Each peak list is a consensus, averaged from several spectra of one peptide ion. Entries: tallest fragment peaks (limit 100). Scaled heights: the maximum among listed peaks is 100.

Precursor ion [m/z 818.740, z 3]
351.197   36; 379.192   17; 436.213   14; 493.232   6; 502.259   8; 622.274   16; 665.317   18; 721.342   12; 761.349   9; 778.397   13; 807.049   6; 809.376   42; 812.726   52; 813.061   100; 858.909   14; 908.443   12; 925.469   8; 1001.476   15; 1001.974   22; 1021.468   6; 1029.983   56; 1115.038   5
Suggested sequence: QPGIGGEVVPHQDNTFLYTEPR
ID confidence: 0.90
Chemical formula: C109H164N30O35; Calculated monoisotopic mass: 2453.1975 Da; Share of listed intensity explained: 89%; Bonds covered: 10 of 21; Stretches of unproven order: Q1-P2, G3-I4, G6-E7, P10-T15, T19-R22
Ion assignments: 379.19 b4-17, 436.21 b5-17, 493.23 b6-17, 502.26 y4, 622.27 b7-17, 665.32 y5, 721.34 b8-17, 778.40 y6, 809.38 y13(2+), 812.73 precursor-18(3+), 813.06 precursor-17(3+), 858.91 y14(2+), 908.44 y15(2+), 925.47 y7, 1001.48 y17(2+), 1001.97 y17(2+) M+1, 1021.47 y18-17(2+), 1029.98 y18(2+), 1115.04 y20(2+)

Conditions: This sample is of Zea mays origin. Fragmentation | CID.